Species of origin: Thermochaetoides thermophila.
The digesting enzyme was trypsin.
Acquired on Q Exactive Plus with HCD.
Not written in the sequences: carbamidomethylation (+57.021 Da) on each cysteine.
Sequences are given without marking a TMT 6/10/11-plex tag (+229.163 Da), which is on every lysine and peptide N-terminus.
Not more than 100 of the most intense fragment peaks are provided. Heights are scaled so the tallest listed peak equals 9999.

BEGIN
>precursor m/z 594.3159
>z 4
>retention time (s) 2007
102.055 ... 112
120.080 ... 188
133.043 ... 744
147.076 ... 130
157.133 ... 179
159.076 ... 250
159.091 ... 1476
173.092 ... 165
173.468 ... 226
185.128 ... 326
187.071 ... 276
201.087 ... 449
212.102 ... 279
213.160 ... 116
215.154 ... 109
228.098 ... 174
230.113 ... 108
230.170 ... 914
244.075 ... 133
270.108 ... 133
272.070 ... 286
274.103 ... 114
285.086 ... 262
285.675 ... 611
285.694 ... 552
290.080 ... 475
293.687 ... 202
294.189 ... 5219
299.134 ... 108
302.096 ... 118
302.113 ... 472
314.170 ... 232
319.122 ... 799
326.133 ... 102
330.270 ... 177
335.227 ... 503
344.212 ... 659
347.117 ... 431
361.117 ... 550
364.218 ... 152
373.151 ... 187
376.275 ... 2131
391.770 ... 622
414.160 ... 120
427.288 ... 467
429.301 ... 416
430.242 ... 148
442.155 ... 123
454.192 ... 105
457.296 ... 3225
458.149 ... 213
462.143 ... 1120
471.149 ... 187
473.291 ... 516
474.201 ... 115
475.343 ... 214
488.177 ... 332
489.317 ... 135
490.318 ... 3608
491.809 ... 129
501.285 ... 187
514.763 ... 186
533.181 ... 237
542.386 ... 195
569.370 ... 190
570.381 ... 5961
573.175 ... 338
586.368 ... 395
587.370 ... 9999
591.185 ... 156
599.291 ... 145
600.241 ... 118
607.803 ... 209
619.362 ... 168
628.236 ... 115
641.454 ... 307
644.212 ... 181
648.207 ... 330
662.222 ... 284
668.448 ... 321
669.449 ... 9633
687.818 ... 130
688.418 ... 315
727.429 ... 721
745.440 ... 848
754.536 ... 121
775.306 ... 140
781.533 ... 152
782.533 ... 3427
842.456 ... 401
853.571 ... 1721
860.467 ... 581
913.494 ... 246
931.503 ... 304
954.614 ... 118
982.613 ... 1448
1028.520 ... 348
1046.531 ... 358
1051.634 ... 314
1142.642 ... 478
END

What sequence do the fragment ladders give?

Charge 4+ and m/z 594.3159 put the neutral mass of the precursor at 2373.234 Da.

Reading the y ions from the C-terminus, with water plus a proton (19.018) as the start:
y1 376.275: +357.257 = K(+229.16)
y2 490.318: +114.043 = N
y3 587.370: +97.052 = P
y4 688.418: +101.048 = T
y5 745.440: +57.022 = G
y6 860.467: +115.027 = D
y7 931.503: +71.036 = A
y8 1046.531: +115.028 = D
Remainder from the last y ion to MH+: 1327.71 = an unread stretch

Start at 1.007 (a proton) and follow the b series from the N-terminus:
b1 344.212: +343.205 = N with the terminal +229.16
b2 457.296: +113.084 = L/I
b3 570.381: +113.085 = L/I
b4 669.449: +99.068 = V
b5 782.533: +113.084 = L/I
b6 853.571: +71.038 = A
b7 982.613: +129.042 = E
b8 1142.642: +160.029 = C(+57.02)

Between the cleavages of b 1142.642 and y 1046.531, by the precursor mass: 186.08 = W

The matched sequence, NILVLAECWDADGTPNK, has a theoretical mass of 2373.240 Da. These steps cannot tell L from I.

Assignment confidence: 99%
Annotation: E immonium 102.055, C(cam) immonium 133.043, internal LA-CO 157.133, internal GT 159.076, W immonium 159.091, internal AE-CO 173.092, internal LA 185.128, internal DA 187.071, internal AE 201.087, internal PN 212.102, internal LV 213.160, tag ion 230.170, internal EC-H2O 272.070, internal DGT 274.103, y3-NH3²⁺ 285.675, internal EC 290.080, y3²⁺ 294.189, internal DAD 302.096, internal WD 302.113, internal LAE 314.170, internal CW-CO 319.122, b1 344.212, internal CW 347.117, internal AEC 361.117, y5-H2O²⁺ 364.218, internal WDA 373.151, y1 376.275, a2 429.301, b2 457.296, internal CWD 462.143, y2-NH3 473.291, internal LAEC 474.201, internal WDAD 488.177, y2 490.318, y8-H2O²⁺ 514.763, internal CWDA 533.181, a3 542.386, b3 570.381, y3 587.370, internal ECWD 591.185, y9-H2O²⁺ 607.803, a4 641.454, b4 669.449, y10-H2O²⁺ 687.818, y4 688.418, y5-H2O 727.429, y5 745.440, a5 754.536, b5 782.533, y6-H2O 842.456, b6 853.571, y6 860.467, y7-H2O 913.494, y7 931.503, a7 954.614, b7 982.613, y8-H2O 1028.520, y8 1046.531, b8 1142.642